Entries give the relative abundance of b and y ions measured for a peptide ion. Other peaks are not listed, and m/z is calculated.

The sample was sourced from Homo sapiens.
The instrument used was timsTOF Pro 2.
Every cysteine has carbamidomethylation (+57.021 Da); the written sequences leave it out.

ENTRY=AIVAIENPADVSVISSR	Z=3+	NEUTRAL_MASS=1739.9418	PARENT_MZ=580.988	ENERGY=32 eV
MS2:
349.1830   16.2 [y3]
355.2340   24.9 [b4]
462.2671   70.0 [y4]
467.2536   25.8 [y9++]
468.3181   35.0 [b5]
515.7800   30.1 [y10++]
561.3355   20.0 [y5]
597.3607   24.9 [b6]
648.3675   100.0 [y6]
711.4036   35.4 [b7]
747.4359   14.3 [y7]
862.4629   50.7 [y8]
879.4935   19.0 [b9]
933.5000   33.6 [y9]
994.5204   22.3 [b10]
1030.5527   30.3 [y10]
1144.5957   17.4 [y11]
1273.6383   16.7 [y12]

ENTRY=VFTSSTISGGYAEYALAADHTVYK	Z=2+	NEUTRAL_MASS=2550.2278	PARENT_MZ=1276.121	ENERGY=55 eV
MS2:
310.1761   16.5 [y2]
348.1918   54.7 [b3]
409.2445   100.0 [y3]
623.3035   38.2 [b6]
647.3511   34.7 [y5]
736.3876   42.4 [b7]
762.3781   32.3 [y6]
823.4196   30.6 [b8]
833.4152   32.3 [y7]
904.4523   27.6 [y8]
937.4625   15.9 [b10]
1017.5364   31.8 [y9]
1088.5735   38.2 [y10]
1100.5259   57.1 [b11]
1171.5630   38.8 [b12]
1251.6368   31.2 [y11]
1380.6794   31.8 [y12]

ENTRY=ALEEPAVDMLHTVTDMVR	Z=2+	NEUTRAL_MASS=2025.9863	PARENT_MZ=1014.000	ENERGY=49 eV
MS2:
314.1711   100.0 [b3]
405.2278   40.3 [y3]
443.2137   62.1 [b4]
611.3035   55.7 [b6]
710.3719   57.3 [b7]
720.3709   73.4 [y6]
821.4186   50.8 [y7]
958.4775   77.4 [y8]
1071.5615   64.5 [y9]
1202.6021   32.3 [y10]
1307.6300   24.2 [b12]

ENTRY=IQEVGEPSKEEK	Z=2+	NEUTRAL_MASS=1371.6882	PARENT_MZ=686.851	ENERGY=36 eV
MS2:
371.1925   87.8 [b3]
620.3250   92.7 [y5]
717.3777   58.5 [y6]
1002.5102   95.1 [y9]
1131.5529   100.0 [y10]

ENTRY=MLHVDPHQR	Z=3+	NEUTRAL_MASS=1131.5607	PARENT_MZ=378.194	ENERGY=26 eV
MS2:
220.6219   33.8 [y3++]
241.1332   17.9 [b4++]
269.1483   92.0 [y4++]
303.1775   58.6 [y2]
326.6617   34.4 [y5++]
382.1907   42.7 [b3]
415.7025   26.8 [b7++]
440.2365   86.1 [y3]
444.7254   32.1 [y7++]
481.2592   60.6 [b4]
537.2892   92.7 [y4]
596.2861   28.8 [b5]
652.3162   100.0 [y5]
751.3846   34.8 [y6]
888.4435   11.9 [y7]

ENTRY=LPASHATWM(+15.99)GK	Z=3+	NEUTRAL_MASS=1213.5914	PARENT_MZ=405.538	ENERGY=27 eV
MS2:
351.1697   100.0 [y3]
423.7000   44.9 [y7++]
467.2160   68.0 [y8++]
502.7346   52.6 [y9++]
537.2490   94.9 [y4]
551.2609   79.5 [y10++]
638.2966   65.4 [y5]
709.3338   6.4 [y6]
846.3927   46.1 [y7]
933.4247   19.2 [y8]
1004.4619   25.0 [y9]

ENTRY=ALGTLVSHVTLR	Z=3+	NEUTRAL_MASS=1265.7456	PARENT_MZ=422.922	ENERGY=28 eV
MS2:
313.1927   72.8 [y5++]
356.7086   81.6 [y6++]
389.2507   48.7 [y3]
406.2429   91.2 [y7++]
462.7849   51.3 [y8++]
488.3191   50.6 [y4]
513.3087   44.9 [y9++]
541.8195   57.0 [y10++]
625.3780   42.4 [y5]
712.4100   97.5 [y6]
811.4785   100.0 [y7]
924.5625   40.5 [y8]

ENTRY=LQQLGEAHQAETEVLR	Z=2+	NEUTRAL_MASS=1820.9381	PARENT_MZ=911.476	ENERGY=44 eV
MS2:
817.4414   85.2 [y7]
877.4526   100.0 [b8]
1076.5483   12.2 [b10]
1082.5590   89.2 [y9]
1153.5961   78.4 [y10]
1339.6600   12.2 [y12]